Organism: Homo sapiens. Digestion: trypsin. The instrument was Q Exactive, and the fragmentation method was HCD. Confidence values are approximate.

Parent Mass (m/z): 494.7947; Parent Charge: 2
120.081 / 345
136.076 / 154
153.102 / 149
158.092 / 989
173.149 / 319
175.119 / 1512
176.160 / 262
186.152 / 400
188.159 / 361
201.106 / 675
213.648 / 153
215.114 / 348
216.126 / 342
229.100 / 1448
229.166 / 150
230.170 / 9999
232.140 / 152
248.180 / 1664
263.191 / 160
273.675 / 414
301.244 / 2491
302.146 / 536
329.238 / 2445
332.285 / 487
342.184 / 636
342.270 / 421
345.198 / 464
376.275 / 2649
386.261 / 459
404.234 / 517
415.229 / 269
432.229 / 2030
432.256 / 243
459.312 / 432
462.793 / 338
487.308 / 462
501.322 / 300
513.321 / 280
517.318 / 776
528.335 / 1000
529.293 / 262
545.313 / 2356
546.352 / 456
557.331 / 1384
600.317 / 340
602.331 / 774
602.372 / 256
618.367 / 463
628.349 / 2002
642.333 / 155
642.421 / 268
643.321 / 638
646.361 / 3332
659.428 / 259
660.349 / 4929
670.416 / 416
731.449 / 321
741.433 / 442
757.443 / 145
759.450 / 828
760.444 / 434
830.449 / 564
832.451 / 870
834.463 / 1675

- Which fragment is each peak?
  y1-NH3 (158.092) | y1 (175.119) | y2-NH3 (215.114) | cleaved tag (230.170) | y2 (232.140) | a1 (301.244) | y3-NH3 (302.146) | b1 (329.238) | int. PMI (342.184) | y4-NH3 (415.229) | y4 (432.256) | b3 (557.331) | y6-H2O (642.333) | a4 (642.421) | y6-NH3 (643.321) | y6 (660.349) | b4 (670.416) | b5 (757.443)

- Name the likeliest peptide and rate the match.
  (tmt)-VPMISGR
Confidence in the match: fairly confident, 95%

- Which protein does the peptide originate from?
  Thymidine phosphorylase (TYMP, P19971), residues 140 to 146.